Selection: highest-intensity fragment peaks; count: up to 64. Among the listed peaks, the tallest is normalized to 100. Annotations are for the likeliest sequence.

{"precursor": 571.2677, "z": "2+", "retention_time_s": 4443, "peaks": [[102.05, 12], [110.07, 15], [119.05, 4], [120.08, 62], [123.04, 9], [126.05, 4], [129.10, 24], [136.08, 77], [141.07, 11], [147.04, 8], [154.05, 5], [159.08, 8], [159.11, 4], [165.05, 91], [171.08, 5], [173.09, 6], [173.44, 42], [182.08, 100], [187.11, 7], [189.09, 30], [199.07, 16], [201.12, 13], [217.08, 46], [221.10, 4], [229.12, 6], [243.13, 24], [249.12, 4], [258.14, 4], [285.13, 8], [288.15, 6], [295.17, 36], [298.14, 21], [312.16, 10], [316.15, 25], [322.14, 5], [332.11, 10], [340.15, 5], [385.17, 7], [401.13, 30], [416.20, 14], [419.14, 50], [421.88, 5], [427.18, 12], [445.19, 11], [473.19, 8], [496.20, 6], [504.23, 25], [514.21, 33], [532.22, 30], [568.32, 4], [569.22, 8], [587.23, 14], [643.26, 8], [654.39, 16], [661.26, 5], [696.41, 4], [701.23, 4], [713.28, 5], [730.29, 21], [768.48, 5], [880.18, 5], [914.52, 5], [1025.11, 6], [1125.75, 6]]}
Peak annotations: 182.08 is y1+, 295.17 is y2+, 217.08 is b2+, 419.14 is b4+, 532.22 is b5+, 661.26 is b6+, 199.07 is b2-H2O+, 401.13 is b4-H2O+, 514.21 is b5-H2O+, 643.26 is b6-H2O+, 730.29 is b7-H2O+, 189.09 is a2+, 504.23 is a5+, 159.11 is internal SV-CO, 187.11 is internal SV, 201.12 is internal DI-CO, 229.12 is internal DI, 243.13 is internal IE, 298.14 is internal SDI-H2O, 316.15 is internal SDI, 332.11 is internal ESD, 445.19 is internal ESDI, 102.05 is imm(E), 136.08 is imm(Y)
Matches: {"SESDIESVIY": "99%"}
PTMs: none | Chemical formula: C49H76N10O21 | Monoisotopic mass: 1140.5186 Da | Precursor error: +1.9 ppm | Protein: HMG box transcription factor BBX (BBX, Q8WY36) | Protein positions: 479-488 | Measured neutral mass: 1140.521 Da

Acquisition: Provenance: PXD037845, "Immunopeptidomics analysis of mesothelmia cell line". The analysed material came from Homo sapiens. Take into account that no protease digestion was applied to these peptides. The instrument in this experiment was Orbitrap Fusion.